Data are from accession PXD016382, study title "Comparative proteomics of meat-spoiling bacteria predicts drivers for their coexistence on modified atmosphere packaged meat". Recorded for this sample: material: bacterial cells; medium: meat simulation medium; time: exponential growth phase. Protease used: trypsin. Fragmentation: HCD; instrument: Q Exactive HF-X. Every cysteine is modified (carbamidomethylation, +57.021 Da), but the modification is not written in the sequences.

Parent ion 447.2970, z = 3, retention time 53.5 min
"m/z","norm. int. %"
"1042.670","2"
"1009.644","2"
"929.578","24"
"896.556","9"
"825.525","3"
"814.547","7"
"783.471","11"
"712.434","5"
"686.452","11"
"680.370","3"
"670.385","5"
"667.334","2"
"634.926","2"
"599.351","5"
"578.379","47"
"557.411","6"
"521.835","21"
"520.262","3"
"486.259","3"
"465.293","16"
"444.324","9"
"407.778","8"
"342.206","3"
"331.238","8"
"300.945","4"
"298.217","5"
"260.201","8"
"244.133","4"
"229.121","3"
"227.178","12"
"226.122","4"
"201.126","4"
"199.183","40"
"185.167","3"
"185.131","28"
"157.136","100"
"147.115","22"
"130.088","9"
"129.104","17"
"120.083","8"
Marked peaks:
y1-H2O 129.104
y1-NH3 130.088
y1 147.115
a2 157.136
b2 185.131
int(IL-CO) 199.183
int(ID-CO) 201.126
int(IL) 227.178
int(ID) 229.121
int(DK) 244.133
y2 260.201
b3 298.217
y3 331.238
int(LID) 342.206
y7²⁺ 407.778
y4 444.324
y8²⁺ 465.293
int(IDKE) 486.259
y9²⁺ 521.835
y5 557.411
y10²⁺ 578.379
y11²⁺ 634.926
y6 686.452
b7 783.471
y7 814.547
b8 896.556
y8 929.578
b9 1009.644
y9 1042.670
Candidate peptides:
  AILIDKEILAIK - 0.99
PTMs: none; Formula: C63H114N14O17; Theoretical neutral mass: 1338.8486 Da; Cleavages seen: 11 of 11; Protein's organism: Carnobacterium maltaromaticum; Precursor neutral mass: 1338.869 Da